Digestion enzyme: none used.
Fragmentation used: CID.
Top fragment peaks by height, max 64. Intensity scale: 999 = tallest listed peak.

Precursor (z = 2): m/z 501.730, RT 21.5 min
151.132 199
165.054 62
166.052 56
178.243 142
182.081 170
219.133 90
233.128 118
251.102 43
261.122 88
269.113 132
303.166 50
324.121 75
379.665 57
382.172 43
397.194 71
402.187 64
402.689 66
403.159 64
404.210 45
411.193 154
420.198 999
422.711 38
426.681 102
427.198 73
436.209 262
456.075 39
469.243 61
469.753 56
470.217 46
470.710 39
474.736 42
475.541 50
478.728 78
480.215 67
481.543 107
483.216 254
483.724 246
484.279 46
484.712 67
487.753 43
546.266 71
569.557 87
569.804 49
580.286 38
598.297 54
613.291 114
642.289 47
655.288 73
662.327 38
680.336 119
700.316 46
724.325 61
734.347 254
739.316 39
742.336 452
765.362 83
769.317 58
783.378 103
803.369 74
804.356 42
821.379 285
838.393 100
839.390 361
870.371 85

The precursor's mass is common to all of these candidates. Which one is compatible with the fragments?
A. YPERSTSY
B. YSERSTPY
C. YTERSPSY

Final answer: A, YPERSTSY.

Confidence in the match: near certain, 99%
Peak labels: 182.081: y1, 269.113: y2, 613.291: y5, 742.336: y6, 839.390: y7, 420.198: y7²⁺, 261.122: b2, 546.266: b4, 734.347: b6, 821.379: b7, 411.193: b7²⁺, 251.102: y2-H2O, 724.325: y6-H2O, 803.369: b7-H2O, 804.356: b7-NH3, 402.187: b7-H2O²⁺, 233.128: a2, 402.689: b7-H2O²⁺ M+1